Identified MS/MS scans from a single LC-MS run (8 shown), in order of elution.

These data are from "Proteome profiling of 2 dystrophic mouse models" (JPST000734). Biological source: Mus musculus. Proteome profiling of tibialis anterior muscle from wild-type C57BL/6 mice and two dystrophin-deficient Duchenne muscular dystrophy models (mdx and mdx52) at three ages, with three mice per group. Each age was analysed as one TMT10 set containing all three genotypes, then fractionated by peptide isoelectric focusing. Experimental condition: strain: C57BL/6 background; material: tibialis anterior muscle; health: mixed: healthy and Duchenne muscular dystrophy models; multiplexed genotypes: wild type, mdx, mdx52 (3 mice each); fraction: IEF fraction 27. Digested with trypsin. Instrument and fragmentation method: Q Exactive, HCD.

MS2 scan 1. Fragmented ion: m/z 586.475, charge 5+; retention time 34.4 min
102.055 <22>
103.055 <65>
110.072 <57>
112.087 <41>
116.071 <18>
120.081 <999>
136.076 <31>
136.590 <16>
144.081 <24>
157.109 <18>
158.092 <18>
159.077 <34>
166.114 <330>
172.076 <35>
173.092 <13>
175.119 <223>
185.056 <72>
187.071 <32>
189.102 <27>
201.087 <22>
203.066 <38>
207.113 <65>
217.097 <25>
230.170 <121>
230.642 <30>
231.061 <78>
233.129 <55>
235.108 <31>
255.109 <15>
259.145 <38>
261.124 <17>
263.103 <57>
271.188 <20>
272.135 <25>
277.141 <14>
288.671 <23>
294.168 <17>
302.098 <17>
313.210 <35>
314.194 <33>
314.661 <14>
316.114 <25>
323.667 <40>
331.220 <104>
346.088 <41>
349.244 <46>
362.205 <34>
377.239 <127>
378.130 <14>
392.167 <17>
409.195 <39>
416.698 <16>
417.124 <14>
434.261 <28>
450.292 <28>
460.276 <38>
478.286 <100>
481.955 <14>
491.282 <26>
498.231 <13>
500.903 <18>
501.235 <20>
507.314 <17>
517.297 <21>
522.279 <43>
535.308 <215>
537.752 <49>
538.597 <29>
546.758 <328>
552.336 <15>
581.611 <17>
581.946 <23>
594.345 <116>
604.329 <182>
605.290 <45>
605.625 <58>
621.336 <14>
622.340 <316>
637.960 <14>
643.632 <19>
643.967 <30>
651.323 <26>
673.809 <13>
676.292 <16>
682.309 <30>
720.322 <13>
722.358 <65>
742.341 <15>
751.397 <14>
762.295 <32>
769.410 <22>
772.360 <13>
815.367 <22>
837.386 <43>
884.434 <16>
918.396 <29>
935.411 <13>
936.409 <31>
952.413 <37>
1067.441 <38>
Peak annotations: y1 +R (175.12) | y2 +R (331.22) | y2++ (166.11) | y4++ +AD (259.15) | y5++ +E (323.67) | y7++ +GE (416.70) | y8++ +Y (498.23) | y9++ +P (546.76) | y12+++ +HRD (500.90) | y13+++ +I (538.60) | y14+++ +E (581.61) | y15+++ +A (605.29) | y16+++ +D (643.63) | y18+++ +DD (720.32) | b1 +[TMT6plex]-F (377.24) | b2 +T (478.29) | b3 +G (535.31) | b4 +S (622.34) | b5 +F (769.41) | b6 +D (884.43) | y1-H2O (157.11) | y1-NH3 (158.09) | y2-H2O (313.21) | y2-NH3 (314.19) | y5-H2O++ (314.66) | y7-NH3 (815.37) | y9-H2O++ (537.75) | y11-NH3++ (673.81) | y12-NH3++ (742.34) | b2-H2O (460.28) | b3-H2O (517.30) | b4-H2O (604.33) | b5-H2O (751.40) | a1 (349.24) | a2 (450.29) | a3 (507.31) | a4 (594.35) | internal TG (159.08) | internal AE-CO (173.09) | internal DA (187.07) | internal AE (201.09) | internal DD-CO (203.07) | internal SF-CO (207.11) | internal SF-H2O (217.10) | internal DD (231.06) | internal PY-CO (233.13) | internal SF (235.11) | internal PY (261.12) | internal FD (263.10) | internal RD (272.14) | internal HR (294.17) | internal DDA (302.10) | internal DAE (316.11) | internal DDD (346.09) | internal FDD (378.13) | internal HRD (409.20) | internal DDDA (417.12) | internal IHRD (522.28) | imm(E) (102.06) | imm(H) (110.07) | imm(R-NH3) (112.09) | imm(F) (120.08) | imm(Y) (136.08) | cleaved tag (230.17) | y12+++ isotope (501.24) | y14+++ isotope (581.95) | y15+++ isotope (605.63) | y16+++ isotope (643.97)
Leading candidate: [TMT6plex]-FTGSFDDDAEIHRDPYGEEADRR isolated at M+1
Probability: 99%
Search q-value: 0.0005
From protein: Protein transport protein Sec16A (Sec16a, E9QAT4)
Neutral mass: 2927.339 Da (M+1 peak)
Order not fixed by the main ion series: H12-D14, G17-E18, A20-D21

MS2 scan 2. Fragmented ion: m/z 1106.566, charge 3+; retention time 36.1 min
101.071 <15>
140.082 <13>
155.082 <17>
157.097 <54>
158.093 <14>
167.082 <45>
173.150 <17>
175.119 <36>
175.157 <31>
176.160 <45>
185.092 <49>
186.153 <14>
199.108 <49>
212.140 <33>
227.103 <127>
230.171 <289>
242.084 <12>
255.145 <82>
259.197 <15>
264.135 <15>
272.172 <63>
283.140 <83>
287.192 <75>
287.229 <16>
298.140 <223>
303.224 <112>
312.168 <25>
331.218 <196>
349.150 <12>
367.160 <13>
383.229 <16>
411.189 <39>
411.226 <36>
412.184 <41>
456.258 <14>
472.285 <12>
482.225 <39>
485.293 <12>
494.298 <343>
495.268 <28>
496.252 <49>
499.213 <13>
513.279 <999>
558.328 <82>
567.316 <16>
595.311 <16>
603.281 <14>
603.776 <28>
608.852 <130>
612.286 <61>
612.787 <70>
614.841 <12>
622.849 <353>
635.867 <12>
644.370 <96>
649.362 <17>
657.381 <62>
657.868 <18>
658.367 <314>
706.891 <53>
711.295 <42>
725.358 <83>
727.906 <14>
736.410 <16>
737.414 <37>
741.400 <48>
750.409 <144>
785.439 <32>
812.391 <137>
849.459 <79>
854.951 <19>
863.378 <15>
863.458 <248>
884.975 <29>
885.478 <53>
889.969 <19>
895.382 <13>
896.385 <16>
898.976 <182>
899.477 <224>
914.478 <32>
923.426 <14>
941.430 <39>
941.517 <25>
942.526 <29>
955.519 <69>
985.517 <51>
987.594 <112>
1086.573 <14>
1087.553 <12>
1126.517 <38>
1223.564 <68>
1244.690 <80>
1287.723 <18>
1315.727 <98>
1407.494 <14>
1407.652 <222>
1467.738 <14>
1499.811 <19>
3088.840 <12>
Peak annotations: y1 +R (175.12) | y2 +P (272.17) | y4 +PS (456.26) | y5 +G (513.28) | y7 +PD (725.36) | y8 +S (812.39) | y9 +E (941.43) | y11 +GQ (1126.52) | y12 +P (1223.56) | y12++ (612.29) | y14 +PS (1407.65) | b1 +[TMT6plex]-T (331.22) | b5 (987.59) | b5++ (494.30) | b6++ +Q (558.33) | b7 +E (1244.69) | b7++ (622.85) | b8 +A (1315.73) | b8++ (658.37) | b9++ +P (706.89) | b10 +S (1499.81) | b10++ (750.41) | b12++ +PE (863.46) | b13++ +A (898.98) | b14++ +L (955.52) | y1-NH3 (158.09) | y2-NH3 (255.15) | y5-H2O (495.27) | y5-NH3 (496.25) | y9-H2O (923.43) | y12-H2O++ (603.28) | y12-NH3++ (603.78) | b5-H2O++ (485.29) | b8-H2O++ (649.36) | b10-H2O++ (741.40) | b12-NH3++ (854.95) | b13-H2O++ (889.97) | a1 (303.22) | internal PG (155.08) | internal PS-CO (157.10) | internal PS-H2O (167.08) | internal PS (185.09) | internal PE-CO (199.11) | internal PE (227.10) | internal PGQ (283.14) | internal EAP (298.14) | internal PDGP (367.16) | internal PSPE (411.19) | internal PEAL (411.23) | internal PGQE (412.18) | internal PSPEA (482.23) | internal PGQES (499.21) | internal PSPEAL (595.31) | internal PSK[TMT6plex]D (657.38) | internal PSK[TMT6plex]DQ (785.44) | internal PSK[TMT6plex]DQE (914.48) | imm(Q) (101.07) | cleaved tag (230.17) | y12++ isotope (612.79) | b13++ isotope (899.48)
Leading candidate: [TMT6plex]-TPSK[TMT6plex]DQEAPSPEALPSPGQESPDGPSPR isolated at M+1
Probability: 99%
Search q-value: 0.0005
From protein: Striated muscle-specific serine/threonine-protein kinase (Speg, Q62407)
Neutral mass: 3316.676 Da (M+1 peak)
Order not fixed by the main ion series: P2-D5, P11-E12, P15-S16, G18-Q19, P22-D23, P25-S26

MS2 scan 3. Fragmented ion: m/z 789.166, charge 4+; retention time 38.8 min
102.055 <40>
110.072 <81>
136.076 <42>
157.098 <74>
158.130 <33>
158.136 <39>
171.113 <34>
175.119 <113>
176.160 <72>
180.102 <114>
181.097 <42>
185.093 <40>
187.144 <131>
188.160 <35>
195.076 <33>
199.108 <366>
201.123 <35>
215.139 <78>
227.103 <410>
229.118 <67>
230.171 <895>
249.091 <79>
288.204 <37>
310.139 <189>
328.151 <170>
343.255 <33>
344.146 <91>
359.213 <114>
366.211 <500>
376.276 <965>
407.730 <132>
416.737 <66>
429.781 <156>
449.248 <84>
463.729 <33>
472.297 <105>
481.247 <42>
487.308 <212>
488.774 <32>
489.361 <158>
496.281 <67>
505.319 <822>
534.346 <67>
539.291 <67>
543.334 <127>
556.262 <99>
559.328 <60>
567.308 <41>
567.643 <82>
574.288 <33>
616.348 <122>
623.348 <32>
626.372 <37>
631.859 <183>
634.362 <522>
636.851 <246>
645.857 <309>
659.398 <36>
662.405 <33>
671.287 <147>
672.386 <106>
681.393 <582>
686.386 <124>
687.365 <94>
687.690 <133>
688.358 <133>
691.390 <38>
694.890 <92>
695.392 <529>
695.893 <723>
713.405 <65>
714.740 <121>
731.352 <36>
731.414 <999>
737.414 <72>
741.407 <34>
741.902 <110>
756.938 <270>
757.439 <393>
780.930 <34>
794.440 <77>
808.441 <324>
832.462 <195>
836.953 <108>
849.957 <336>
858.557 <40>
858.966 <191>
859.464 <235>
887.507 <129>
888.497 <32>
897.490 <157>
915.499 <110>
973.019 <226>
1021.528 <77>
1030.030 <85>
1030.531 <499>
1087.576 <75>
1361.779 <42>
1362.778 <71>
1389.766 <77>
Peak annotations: y1 +K[TMT6plex] (376.28) | y2 +E (505.32) | y3 +E (634.36) | y4 +P (731.41) | y4++ (366.21) | y5 +T (832.46) | y5++ (416.74) | b3 +[TMT6plex]-K[TMT6plex]RD (858.56) | b3++ (429.78) | b7++ (645.86) | b8 +V (1389.77) | b8++ (695.39) | b9+++ +P (496.28) | b10++ +E (808.44) | b10+++ (539.29) | b11++ +T (858.97) | b12++ +I (915.50) | b13++ +D (973.02) | b14++ +D (1030.53) | y2-H2O (487.31) | y3-H2O (616.35) | y4-H2O (713.41) | y5-H2O++ (407.73) | y6-H2O++ (481.25) | b7-H2O++ (636.85) | b8-H2O++ (686.39) | b11-H2O++ (849.96) | b14-H2O++ (1021.53) | a8 (1361.78) | internal TP-CO (171.11) | internal TP-H2O (181.10) | internal TI-CO (187.14) | internal TP (199.11) | internal ID-CO (201.12) | internal TI (215.14) | internal PE (227.10) | internal ID (229.12) | internal M[Oxidation]T (249.09) | internal PET-H2O (310.14) | internal PET (328.15) | internal IDD (344.15) | internal PETID (556.26) | internal PETIDD (671.29) | imm(E) (102.06) | cleaved tag (230.17) | b8++ isotope (695.89) | b11++ isotope (859.46) | a8 isotope (1362.78)
Leading candidate: [TMT6plex]-K[TMT6plex]RDEESSVPETIDDLM[Oxidation]TPEEK[TMT6plex] isolated at M+2
Probability: 99%
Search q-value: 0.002
From protein: Intermembrane lipid transfer protein VPS13C (Vps13c, Q8BX70)
Neutral mass: 3152.635 Da (M+2 peak)
Order not fixed by the main ion series: K1-D3, E4-S7, L15-M16

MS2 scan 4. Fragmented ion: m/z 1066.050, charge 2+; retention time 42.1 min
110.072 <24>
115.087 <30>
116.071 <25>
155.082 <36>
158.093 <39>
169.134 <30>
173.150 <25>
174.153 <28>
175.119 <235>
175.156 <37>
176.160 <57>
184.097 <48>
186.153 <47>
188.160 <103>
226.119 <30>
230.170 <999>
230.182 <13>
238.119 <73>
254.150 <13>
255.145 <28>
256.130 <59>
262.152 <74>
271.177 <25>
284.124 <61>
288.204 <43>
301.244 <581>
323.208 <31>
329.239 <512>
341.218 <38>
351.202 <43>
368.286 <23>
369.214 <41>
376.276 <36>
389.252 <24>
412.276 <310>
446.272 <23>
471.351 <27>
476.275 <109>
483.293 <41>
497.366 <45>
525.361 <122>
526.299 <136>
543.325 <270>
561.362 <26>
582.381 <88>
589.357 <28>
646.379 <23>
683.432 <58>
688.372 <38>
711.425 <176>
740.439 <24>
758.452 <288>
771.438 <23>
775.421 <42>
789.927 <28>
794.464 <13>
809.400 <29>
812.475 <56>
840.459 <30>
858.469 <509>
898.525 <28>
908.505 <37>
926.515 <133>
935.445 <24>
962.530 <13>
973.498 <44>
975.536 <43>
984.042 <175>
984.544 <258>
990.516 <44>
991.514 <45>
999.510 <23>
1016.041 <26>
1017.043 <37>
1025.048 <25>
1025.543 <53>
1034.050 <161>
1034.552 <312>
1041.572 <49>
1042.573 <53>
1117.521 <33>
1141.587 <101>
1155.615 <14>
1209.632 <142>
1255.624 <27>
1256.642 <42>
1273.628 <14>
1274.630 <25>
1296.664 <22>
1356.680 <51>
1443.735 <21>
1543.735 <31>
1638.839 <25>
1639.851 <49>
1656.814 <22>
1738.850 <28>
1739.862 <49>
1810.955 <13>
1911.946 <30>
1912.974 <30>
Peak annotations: y1 +R (175.12) | y2 +I (288.20) | y3 +T (389.25) | y4 +G (446.27) | y5 +P (543.33) | y6 +K[Succinyl] (771.44) | y7 +S (858.47) | y8 +D (973.50) | y10 +PA (1141.59) | y11 +N (1255.62) | y12 +T (1356.68) | b1 +[TMT6plex]-V (329.24) | b2 +M[Oxidation] (476.28) | b3 +L (589.36) | b4 +G (646.38) | b5 +E (775.42) | b7 +TN (990.52) | b10 +PAD (1273.63) | y1-NH3 (158.09) | y2-NH3 (271.18) | y5-NH3 (526.30) | y7-H2O (840.46) | b2-CH4SO (412.28) | b3-CH4SO (525.36) | b4-CH4SO (582.38) | b5-CH4SO (711.43) | b6-CH4SO (812.48) | b7-CH4SO (926.52) | b10-CH4SO (1209.63) | b11-CH4SO (1296.66) | a1 (301.24) | a3 (561.36) | precursor-CH4SO++ (1034.05) | internal PGT-H2O (238.12) | internal PGT (256.13) | internal PAD (284.12) | internal PGTI (369.21) | cleaved tag (230.17) | b7 isotope (991.51) | precursor-CH4SO++ isotope (1034.55)
Leading candidate: [TMT6plex]-VM[Oxidation]LGETNPADSK[Succinyl]PGTIR
Probability: 90%
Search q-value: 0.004
Neutral mass: 2130.085 Da
Order not fixed by the main ion series: P8-A9

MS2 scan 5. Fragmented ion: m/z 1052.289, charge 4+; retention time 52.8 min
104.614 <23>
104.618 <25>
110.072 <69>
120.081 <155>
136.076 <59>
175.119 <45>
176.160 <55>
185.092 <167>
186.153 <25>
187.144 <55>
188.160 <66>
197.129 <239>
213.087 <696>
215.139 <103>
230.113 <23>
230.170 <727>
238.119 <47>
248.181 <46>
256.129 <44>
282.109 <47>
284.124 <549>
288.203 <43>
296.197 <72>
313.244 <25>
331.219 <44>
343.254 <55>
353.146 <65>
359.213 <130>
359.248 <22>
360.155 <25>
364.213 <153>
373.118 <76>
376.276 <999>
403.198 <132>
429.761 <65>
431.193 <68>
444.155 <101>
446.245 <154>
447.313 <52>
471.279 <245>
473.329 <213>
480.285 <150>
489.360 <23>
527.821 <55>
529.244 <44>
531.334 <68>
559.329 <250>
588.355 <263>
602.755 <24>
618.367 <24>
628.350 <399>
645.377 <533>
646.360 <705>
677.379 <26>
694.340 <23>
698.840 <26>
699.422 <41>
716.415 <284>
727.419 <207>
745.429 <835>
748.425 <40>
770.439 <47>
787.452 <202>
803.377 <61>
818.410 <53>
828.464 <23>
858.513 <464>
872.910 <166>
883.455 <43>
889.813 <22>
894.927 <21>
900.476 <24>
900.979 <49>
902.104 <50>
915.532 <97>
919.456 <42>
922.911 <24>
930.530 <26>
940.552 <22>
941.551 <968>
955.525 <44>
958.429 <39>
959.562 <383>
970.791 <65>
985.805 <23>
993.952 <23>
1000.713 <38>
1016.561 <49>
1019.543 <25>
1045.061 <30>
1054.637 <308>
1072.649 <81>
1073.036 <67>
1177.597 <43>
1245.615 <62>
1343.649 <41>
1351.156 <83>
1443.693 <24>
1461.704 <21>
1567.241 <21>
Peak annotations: y1 +K[TMT6plex] (376.28) | y3 +PD (588.36) | y4 +G (645.38) | y5 +A (716.42) | y6 +A (787.45) | y9 +SAA (1016.56) | y13++ (900.48) | y16++ +SEE (1073.04) | y21++ (1351.16) | b1 +[TMT6plex]-E (359.21) | b2 +S (446.25) | b3 +L (559.33) | b4 +S (646.36) | b5 +V (745.43) | b6 +L (858.51) | b7 +T (959.56) | b8 +I (1072.65) | y1-NH3 (359.25) | b4-H2O (628.35) | b5-H2O (727.42) | b7-H2O (941.55) | b8-H2O (1054.64) | a1 (331.22) | a3 (531.33) | a4 (618.37) | internal PD-CO (185.09) | internal LT-CO (187.14) | internal LT-H2O (197.13) | internal PD (213.09) | internal LT (215.14) | internal SAA (230.11) | internal PDA (284.12) | internal FPD (360.16) | internal PDC[Carbamidomethyl] (373.12) | internal PDAF (431.19) | internal PDC[Carbamidomethyl]A (444.16) | imm(H) (110.07) | imm(F) (120.08) | cleaved tag (230.17) | y13++ isotope (900.98)
Leading candidate: [TMT6plex]-ESLSVLTIPDAFPDC[Carbamidomethyl]ALSEEK[TMT6plex]HEC[Carbamidomethyl]SAAAAGPDK[TMT6plex] isolated at M+3
Probability: 99%
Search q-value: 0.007
From protein: Dystonin (Dst, Q91ZU6)
Neutral mass: 4205.127 Da (M+3 peak)
Order not fixed by the main ion series: P9-F12, P13-L17, S18-E20, K21-C24, S25-A27, P31-D32

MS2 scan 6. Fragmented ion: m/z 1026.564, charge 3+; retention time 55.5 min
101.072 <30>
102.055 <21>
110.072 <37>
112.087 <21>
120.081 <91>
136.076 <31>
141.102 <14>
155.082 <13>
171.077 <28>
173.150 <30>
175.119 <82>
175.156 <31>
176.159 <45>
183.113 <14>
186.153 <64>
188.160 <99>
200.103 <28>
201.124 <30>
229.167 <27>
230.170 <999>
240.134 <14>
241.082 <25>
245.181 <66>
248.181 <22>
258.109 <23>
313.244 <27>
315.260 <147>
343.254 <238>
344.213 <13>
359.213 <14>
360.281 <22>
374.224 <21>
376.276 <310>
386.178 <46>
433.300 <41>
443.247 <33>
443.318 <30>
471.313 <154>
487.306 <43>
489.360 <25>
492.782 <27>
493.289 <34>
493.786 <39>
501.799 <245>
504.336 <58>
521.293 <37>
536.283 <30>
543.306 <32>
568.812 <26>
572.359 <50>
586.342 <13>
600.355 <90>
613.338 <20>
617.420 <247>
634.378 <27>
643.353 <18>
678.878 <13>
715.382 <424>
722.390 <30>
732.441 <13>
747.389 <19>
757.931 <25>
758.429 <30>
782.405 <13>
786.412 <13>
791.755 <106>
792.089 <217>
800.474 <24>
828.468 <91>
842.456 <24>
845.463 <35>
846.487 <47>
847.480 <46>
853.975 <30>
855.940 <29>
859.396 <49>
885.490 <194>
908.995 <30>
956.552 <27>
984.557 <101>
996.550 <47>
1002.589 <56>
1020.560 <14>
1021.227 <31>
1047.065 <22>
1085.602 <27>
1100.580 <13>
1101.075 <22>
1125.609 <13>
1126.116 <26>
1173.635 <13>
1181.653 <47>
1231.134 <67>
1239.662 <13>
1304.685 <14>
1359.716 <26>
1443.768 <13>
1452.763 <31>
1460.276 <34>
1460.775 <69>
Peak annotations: y1 +K[TMT6plex] (376.28) | y2 +Q (504.34) | y3 +L (617.42) | y4 +D (732.44) | y5 +N (846.49) | y6 +R (1002.59) | y6++ (501.80) | y16++ (1047.07) | y19++ +LGV (1181.65) | b1 +[TMT6plex]-L (343.25) | b2 +Q (471.31) | b3 +E (600.36) | b4 +D (715.38) | b5 +L (828.47) | b6 +G (885.49) | b7 +V (984.56) | b8 +T (1085.60) | y2-NH3 (487.31) | y6-NH3++ (493.29) | y13-NH3++ (909.00) | a1 (315.26) | a2 (443.32) | a3 (572.36) | a5 (800.47) | precursor-NH3+++ (1020.56) | internal VT-H2O (183.11) | internal AQ (200.10) | internal VT (201.12) | internal QE (258.11) | internal DRN (386.18) | imm(Q) (101.07) | imm(E) (102.06) | imm(R-NH3) (112.09) | imm(Y) (136.08) | cleaved tag (230.17) | y6-NH3++ isotope (493.79)
Leading candidate: [TMT6plex]-LQEDLGVTSAQALQYLDRNDLQK[TMT6plex] isolated at M+1
Probability: 99%
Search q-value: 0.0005
Neutral mass: 3076.670 Da (M+1 peak)
Order not fixed by the main ion series: S9-D17

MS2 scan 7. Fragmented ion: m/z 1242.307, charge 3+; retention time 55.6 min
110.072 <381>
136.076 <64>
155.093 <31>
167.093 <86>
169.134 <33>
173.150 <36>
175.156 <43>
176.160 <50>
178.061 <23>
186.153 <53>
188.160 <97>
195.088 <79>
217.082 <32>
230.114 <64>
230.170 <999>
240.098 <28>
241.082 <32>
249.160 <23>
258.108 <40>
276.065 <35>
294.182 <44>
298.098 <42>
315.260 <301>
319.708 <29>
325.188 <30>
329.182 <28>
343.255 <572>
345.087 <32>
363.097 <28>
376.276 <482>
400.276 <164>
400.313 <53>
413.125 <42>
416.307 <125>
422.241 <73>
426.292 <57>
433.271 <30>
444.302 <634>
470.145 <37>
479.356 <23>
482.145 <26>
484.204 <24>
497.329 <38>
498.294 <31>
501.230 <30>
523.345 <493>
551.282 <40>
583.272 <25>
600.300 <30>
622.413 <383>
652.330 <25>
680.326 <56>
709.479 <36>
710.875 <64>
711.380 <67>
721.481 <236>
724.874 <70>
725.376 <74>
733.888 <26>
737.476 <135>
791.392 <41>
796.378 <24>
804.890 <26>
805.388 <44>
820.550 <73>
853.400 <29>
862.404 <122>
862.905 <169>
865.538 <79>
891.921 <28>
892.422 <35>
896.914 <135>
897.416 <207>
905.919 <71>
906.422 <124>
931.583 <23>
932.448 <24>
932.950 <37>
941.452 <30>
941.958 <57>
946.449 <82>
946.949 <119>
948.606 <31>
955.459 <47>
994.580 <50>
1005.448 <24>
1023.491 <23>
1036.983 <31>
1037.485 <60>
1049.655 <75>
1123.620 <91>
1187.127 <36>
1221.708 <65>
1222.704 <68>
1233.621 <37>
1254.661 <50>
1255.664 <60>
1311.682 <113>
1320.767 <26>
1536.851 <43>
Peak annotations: y1 +K[TMT6plex] (376.28) | y2 +F (523.35) | y3 +V (622.41) | y4 +V (721.48) | y5 +V (820.55) | y6 +Q (948.61) | y7 +T (1049.66) | y9 +GD (1221.71) | y10 +V (1320.77) | y12 +SE (1536.85) | b1 +[TMT6plex]-L (343.26) | b2 +T (444.30) | b5 +PPV (737.48) | b6 +Q (865.54) | b7 +E (994.58) | b8 +E (1123.62) | b9 +M (1254.66) | b10 +G (1311.68) | b11++ +H (724.87) | b12++ +C[Carbamidomethyl] (804.89) | b13++ +D (862.40) | b14++ +S (905.92) | b15++ +V (955.46) | b16++ +Y (1036.98) | y6-NH3 (931.58) | b2-H2O (426.29) | b12-NH3++ (796.38) | b13-H2O++ (853.40) | b14-H2O++ (896.91) | b15-H2O++ (946.45) | b15-NH3++ (946.95) | a1 (315.26) | a2 (416.31) | a5 (709.48) | internal GH-CO (167.09) | internal GH (195.09) | internal SE (217.08) | internal TQ (230.11) | internal QE-H2O (240.10) | internal QE (258.11) | internal C[Carbamidomethyl]D (276.07) | internal PPV (294.18) | internal HC[Carbamidomethyl] (298.10) | internal PVQ (325.19) | internal TQV (329.18) | internal C[Carbamidomethyl]DS-H2O (345.09) | internal C[Carbamidomethyl]DS (363.10) | internal HC[Carbamidomethyl]D (413.13) | internal PPVQ (422.24) | internal GHC[Carbamidomethyl]D (470.15) | internal PPVQE (551.28) | internal PVQEE (583.27) | internal PPVQEE (680.33) | imm(H) (110.07) | imm(Y) (136.08) | cleaved tag (230.17) | b11++ isotope (725.38) | b12++ isotope (805.39) | b13++ isotope (862.91) | b14-H2O++ isotope (897.42) | b14++ isotope (906.42) | b16++ isotope (1037.49) | y9 isotope (1222.70) | b9 isotope (1255.66)
Leading candidate: [TMT6plex]-LTPPVQEEMGHC[Carbamidomethyl]DSVYLSEVGDTQVVVFK[TMT6plex] isolated at M+3
Probability: 99%
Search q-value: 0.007
Neutral mass: 3723.899 Da (M+3 peak)
Order not fixed by the main ion series: P3-V5, S18-E19, G21-D22

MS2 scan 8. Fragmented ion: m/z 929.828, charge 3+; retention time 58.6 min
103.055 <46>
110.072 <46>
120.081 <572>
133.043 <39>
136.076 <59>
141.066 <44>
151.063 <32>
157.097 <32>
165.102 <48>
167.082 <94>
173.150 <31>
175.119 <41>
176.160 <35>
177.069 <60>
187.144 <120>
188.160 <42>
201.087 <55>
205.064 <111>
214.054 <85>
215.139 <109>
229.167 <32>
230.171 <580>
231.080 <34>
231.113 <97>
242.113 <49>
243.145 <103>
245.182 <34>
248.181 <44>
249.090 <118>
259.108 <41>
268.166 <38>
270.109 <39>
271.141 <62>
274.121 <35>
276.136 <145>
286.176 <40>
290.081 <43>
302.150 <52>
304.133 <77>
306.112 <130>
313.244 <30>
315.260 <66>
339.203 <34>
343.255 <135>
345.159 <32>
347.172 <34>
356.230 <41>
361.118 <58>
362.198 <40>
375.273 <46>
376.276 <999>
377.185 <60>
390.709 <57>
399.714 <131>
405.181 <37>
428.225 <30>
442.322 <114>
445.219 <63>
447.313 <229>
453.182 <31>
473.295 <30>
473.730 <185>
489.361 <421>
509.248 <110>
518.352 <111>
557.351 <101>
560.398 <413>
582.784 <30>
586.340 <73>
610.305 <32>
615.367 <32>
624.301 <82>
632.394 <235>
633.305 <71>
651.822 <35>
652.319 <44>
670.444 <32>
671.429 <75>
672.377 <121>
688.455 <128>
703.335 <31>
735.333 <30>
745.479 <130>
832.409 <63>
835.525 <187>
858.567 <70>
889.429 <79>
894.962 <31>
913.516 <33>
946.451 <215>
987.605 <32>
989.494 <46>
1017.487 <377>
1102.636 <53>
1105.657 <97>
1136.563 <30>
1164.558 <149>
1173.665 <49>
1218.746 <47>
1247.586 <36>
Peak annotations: y1 +K[TMT6plex] (376.28) | y2 +I (489.36) | y2++ (245.18) | y3 +A (560.40) | y4 +Q (688.46) | y5 +F (835.53) | y9 (1105.66) | y10 +I (1218.75) | b1 +[TMT6plex]-I (343.26) | b2 +V (442.32) | b3 +D (557.35) | b4 +D (672.38) | b5 +C[Carbamidomethyl] (832.41) | b6 +G (889.43) | b7 +G (946.45) | b8 +A (1017.49) | b9 +F (1164.56) | y4-H2O (670.44) | y4-NH3 (671.43) | b10-H2O (1247.59) | a1 (315.26) | a8 (989.49) | a9 (1136.56) | internal GV (157.10) | internal M[Oxidation]G-CO (177.07) | internal M[Oxidation]G (205.06) | internal TM[Oxidation]-H2O (231.08) | internal TM[Oxidation] (249.09) | internal GGGV (271.14) | internal FQ (276.14) | internal M[Oxidation]GV (304.13) | internal TM[Oxidation]G (306.11) | internal FQA (347.17) | internal GAFT (377.19) | internal TM[Oxidation]GV (405.18) | internal FTM[Oxidation]G (453.18) | imm(F) (120.08) | imm(C(cam)) (133.04) | cleaved tag (230.17)
Leading candidate: [TMT6plex]-IVDDC[Carbamidomethyl]GGAFTM[Oxidation]GVIGGGVFQAIK[TMT6plex] isolated at M+1
Probability: 99%
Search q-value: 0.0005
From protein: Mitochondrial import inner membrane translocase subunit Tim17-B (Timm17b, Q9Z0V7)
Neutral mass: 2786.462 Da (M+1 peak)
Order not fixed by the main ion series: T10-V13, G15-V18